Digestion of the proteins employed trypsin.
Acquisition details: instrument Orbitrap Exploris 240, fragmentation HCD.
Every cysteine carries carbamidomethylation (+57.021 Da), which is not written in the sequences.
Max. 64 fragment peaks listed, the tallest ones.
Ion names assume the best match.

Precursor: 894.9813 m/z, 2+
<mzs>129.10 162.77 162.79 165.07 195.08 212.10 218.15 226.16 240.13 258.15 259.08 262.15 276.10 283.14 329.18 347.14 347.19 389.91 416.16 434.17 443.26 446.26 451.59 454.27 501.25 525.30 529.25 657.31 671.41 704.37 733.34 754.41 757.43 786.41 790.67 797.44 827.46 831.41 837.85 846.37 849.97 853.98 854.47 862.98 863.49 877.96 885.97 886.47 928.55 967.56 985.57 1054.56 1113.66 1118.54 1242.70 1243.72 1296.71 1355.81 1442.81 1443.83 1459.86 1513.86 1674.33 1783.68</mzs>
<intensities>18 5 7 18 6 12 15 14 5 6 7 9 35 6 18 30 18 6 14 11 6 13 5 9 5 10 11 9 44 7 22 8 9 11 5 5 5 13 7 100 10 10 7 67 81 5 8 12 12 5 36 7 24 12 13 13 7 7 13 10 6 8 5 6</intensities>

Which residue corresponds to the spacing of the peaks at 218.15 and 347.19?
The step is 129.04; glutamate (E) has residue mass 129.04 and matches it.

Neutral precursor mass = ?
1787.948 Da [(m/z − 1.00728) × 2].

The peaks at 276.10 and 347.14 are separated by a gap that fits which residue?
The peaks are 71.04 apart, matching alanine (A) with residue mass 71.04.

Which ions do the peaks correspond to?
y2 +AK	218.15
y3 +E	347.19
y4 +V	446.26
y6 +PK	671.41
y9 +GSL	928.55
y10 +G	985.57
y11 +K	1113.66
y12 +E	1242.70
y13 +I	1355.81
y14 +S	1442.81
y15 +A	1513.86
y15^2	757.43
b2 +M(ox)Q	276.10
b3 +A	347.14
b4 +S	434.17
b11	1118.54
b15^2	786.41
y1-18	129.10
y3-18	329.18
y10-18	967.56
b2-64	212.10
b2-17	259.08
b3-64	283.14
b4-18	416.16
b5-18	529.25
parent-64^2	862.98
parent-18^2	885.97
parent-17^2	886.47
PK internal	226.16
EK-18 internal	240.13
EK internal	258.15
PKVE internal	454.27
PKVEA internal	525.30
parent-64^2 13C	863.49

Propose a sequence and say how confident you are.
M(ox)QASIEKGGSLPKVEAK
Certainty: 99%

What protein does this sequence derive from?
Nucleophosmin (NPM1, P06748), residues 251 to 267.

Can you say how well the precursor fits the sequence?
The calculated m/z equals 894.9798; accordingly, the error equals +1.6 ppm.

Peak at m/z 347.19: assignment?
That peak, m/z 347.19, is y3: the last 3 residues (EAK), charge 1+.